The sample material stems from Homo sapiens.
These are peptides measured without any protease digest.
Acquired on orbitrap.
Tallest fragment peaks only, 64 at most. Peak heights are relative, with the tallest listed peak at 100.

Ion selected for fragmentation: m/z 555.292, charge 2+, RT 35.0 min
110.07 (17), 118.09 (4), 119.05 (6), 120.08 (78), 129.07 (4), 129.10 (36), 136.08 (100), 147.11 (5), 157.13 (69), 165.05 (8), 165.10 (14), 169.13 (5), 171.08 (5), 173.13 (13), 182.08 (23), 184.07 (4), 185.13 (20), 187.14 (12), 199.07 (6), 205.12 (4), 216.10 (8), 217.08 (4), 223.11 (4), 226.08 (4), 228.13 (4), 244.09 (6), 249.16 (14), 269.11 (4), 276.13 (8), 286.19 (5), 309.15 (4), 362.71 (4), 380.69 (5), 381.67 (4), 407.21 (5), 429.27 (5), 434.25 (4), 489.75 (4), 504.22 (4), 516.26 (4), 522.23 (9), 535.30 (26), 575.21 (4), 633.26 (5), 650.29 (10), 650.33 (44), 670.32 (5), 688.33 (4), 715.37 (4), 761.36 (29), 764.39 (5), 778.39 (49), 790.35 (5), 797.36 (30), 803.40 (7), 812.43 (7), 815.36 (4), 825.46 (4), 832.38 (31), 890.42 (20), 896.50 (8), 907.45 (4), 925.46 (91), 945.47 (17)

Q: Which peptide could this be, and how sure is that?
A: {"AIFQDTMRK": "99%"}

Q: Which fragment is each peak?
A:
147.11 → y1
434.25 → y3
535.30 → y4
650.33 → y5
778.39 → y6
925.46 → y7
185.13 → b2
129.10 → y1-H2O
286.19 → y2-NH3
761.36 → y6-NH3
380.69 → y6-H2O++
907.45 → y7-H2O
790.35 → b7-NH3
945.47 → b8-H2O
157.13 → a2
199.07 → DT-H2O internal
216.10 → QD-CO internal
217.08 → DT internal
244.09 → QD internal
276.13 → FQ internal
504.22 → DTMR internal
120.08 → immonium F

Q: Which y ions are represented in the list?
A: y1, y3, y4, y5, y6 and y7.

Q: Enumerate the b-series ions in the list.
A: b2.

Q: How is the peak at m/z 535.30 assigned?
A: The m/z 535.30 peak is y4, meaning the last 4 residues (TMRK), charge 1+.